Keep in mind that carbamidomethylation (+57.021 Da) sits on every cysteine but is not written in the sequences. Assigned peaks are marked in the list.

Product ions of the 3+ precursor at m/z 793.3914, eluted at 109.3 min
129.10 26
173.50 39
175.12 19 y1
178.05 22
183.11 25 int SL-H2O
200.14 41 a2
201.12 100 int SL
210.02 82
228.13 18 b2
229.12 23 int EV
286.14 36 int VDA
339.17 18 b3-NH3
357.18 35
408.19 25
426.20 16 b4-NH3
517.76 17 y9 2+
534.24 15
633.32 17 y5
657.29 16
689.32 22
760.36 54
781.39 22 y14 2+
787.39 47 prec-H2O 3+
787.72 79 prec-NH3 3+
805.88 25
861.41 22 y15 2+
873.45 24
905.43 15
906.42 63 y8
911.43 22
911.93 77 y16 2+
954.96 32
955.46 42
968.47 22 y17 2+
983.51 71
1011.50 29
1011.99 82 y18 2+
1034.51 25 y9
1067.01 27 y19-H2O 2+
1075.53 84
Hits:
1) QVQSLTCEVDALKGTN(+0.98)ESLER [40%]
Neutral mass: 2377.152 Da

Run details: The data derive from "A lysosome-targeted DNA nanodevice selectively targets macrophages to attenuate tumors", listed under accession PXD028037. In terms of species, the sample is from Mus musculus. The digesting enzyme was trypsin. MS2 spectra: HCD, acquired on Orbitrap Fusion Lumos.